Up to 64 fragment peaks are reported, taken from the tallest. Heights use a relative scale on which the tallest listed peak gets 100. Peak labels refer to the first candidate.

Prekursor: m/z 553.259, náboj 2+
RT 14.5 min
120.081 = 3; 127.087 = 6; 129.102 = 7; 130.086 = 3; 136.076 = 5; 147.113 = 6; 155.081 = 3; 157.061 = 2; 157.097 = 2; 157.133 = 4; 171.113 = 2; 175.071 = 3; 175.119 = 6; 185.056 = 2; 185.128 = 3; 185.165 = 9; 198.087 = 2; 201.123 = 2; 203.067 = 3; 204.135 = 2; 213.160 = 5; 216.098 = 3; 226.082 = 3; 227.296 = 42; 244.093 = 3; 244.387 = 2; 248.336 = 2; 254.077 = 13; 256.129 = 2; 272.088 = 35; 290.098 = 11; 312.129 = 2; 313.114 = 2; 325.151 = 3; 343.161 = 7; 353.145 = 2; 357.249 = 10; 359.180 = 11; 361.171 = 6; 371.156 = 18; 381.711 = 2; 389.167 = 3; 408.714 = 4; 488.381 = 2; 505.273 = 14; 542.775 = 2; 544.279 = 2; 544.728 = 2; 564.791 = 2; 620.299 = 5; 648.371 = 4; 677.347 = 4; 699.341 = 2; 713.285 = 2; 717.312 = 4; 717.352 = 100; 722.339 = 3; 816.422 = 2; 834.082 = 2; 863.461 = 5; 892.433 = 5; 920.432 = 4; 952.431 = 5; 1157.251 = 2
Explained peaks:
175.119 → y1+ +R
505.273 → y5+
620.299 → y6+ +N[+0.9840]
717.352 → y7+ +P
359.180 → y7++
816.422 → y8+ +V
408.714 → y8++
203.067 → b2+ +DS
290.098 → b3+ +S
389.167 → b4+ +V
699.341 → y7-H2O+
185.056 → b2-H2O+
272.088 → b3-H2O+
371.156 → b4-H2O+
175.071 → a2+
361.171 → a4+
Suggested sequence: DSSVPN[+0.9840]TGTAR (0.99)
Modifications: deamidation on N6; Intensity explained: 51%; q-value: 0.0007; Protein: Complement C5 (C5, P01031); Protein's organism: Homo sapiens; Observed mass: 1104.503 Da; Order not fixed by the main ion series: D1-S2, T7-A10

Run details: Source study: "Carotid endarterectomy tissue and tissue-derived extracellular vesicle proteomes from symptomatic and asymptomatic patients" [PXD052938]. Sample species: Homo sapiens. The enzyme used for digestion was trypsin. MS2 spectra: HCD, acquired on Orbitrap Exploris 480.